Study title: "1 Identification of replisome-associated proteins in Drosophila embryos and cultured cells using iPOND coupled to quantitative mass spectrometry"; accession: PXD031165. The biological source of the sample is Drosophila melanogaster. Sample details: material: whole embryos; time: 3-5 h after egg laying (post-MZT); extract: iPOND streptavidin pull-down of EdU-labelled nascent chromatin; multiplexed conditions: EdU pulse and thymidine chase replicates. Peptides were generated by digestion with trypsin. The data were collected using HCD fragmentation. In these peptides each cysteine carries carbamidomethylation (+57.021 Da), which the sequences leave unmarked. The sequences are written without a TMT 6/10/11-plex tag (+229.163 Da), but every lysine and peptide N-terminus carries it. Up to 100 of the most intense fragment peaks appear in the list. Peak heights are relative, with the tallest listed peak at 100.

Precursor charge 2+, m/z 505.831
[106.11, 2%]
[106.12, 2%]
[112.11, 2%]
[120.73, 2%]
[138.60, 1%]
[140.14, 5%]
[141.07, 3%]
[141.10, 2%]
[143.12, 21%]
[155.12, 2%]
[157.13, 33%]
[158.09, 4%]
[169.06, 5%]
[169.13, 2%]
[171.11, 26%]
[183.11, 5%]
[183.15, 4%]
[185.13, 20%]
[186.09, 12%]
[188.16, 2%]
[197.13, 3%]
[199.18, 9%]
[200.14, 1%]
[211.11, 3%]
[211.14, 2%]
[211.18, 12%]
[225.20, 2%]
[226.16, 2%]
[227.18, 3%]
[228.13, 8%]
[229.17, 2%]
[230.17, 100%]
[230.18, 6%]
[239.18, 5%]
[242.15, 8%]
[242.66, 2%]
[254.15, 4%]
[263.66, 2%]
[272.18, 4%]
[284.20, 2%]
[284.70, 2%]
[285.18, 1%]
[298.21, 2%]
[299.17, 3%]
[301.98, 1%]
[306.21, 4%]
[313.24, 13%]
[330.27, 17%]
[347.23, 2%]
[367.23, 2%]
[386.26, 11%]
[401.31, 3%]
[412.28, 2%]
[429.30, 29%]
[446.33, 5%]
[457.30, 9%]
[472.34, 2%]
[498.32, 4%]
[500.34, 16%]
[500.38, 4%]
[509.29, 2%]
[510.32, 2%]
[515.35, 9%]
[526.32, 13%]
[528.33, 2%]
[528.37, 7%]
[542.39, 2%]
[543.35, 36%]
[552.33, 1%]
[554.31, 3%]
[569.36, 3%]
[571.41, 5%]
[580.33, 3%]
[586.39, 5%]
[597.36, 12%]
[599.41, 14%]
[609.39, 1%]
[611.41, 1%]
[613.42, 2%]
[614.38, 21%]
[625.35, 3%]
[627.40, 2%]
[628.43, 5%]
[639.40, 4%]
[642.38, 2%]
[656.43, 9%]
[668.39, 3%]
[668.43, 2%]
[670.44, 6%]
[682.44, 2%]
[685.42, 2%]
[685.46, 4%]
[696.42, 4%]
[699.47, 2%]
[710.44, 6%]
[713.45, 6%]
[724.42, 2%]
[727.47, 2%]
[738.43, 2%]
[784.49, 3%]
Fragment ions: none made
Peptide: no reliable match
Neutral mass: 1009.647 Da